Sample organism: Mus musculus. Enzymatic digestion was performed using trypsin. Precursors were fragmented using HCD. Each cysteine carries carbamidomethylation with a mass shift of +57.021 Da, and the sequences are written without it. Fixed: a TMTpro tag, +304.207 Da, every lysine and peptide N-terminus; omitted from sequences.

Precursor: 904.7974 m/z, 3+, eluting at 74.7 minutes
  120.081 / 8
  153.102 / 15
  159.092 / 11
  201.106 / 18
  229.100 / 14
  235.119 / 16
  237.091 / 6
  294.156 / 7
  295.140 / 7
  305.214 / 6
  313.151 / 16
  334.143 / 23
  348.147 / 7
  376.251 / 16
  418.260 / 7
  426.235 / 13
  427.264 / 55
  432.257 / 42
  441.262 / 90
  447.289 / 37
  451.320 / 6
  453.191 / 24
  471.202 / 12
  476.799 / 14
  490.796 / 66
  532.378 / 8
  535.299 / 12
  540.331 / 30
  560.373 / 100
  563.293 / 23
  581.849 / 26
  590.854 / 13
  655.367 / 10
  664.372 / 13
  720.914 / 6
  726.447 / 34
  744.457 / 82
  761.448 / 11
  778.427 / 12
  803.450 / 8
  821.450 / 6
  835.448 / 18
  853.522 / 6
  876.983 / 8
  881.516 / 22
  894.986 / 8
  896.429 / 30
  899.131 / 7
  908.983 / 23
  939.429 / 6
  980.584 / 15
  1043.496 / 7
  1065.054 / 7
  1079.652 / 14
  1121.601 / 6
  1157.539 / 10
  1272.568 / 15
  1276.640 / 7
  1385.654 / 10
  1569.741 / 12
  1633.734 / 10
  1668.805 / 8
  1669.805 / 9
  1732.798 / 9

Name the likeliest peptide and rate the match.
#1 AALPSHVVTM(+15.99)LDNFPTNLHPMS (confidence 99%)

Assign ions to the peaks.
120.08: F immonium
201.11: internal-PM-CO
229.10: internal-PM
235.12: internal-HP
237.09: y2
295.14: internal-PTN-H2O
305.21: tag ion
313.15: internal-PTN
334.14: y3
376.25: b1
426.24: internal-PTNL
432.26: b6-H2O++
441.26: b6++
447.29: b2
453.19: y4-H2O
471.20: y4
490.80: b7++
532.38: a3
540.33: b8++
560.37: b3
563.29: internal-PTNLH
581.85: b9-H2O++
590.85: b9++
655.37: b10-H2O++
664.37: b10++
720.91: b11++
726.45: b5-H2O
744.46: b5
778.43: b12++
835.45: b13++
853.52: a6
881.52: b6
896.43: y8
899.13: p-NH3+++
908.98: b14++
980.58: b7
1043.50: y9
1065.05: b17++
1079.65: b8
1121.60: b18++
1157.54: y10
1272.57: y11
1385.65: y12
1569.74: y14-CH4SO
1633.73: y14
1668.81: y15-CH4SO
1669.81: y15-CH4SO 13C
1732.80: y15

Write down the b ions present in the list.
b1, b2, b3, b5, b6, b7, b8, b9, b10, b11, b12, b13, b14, b17 and b18.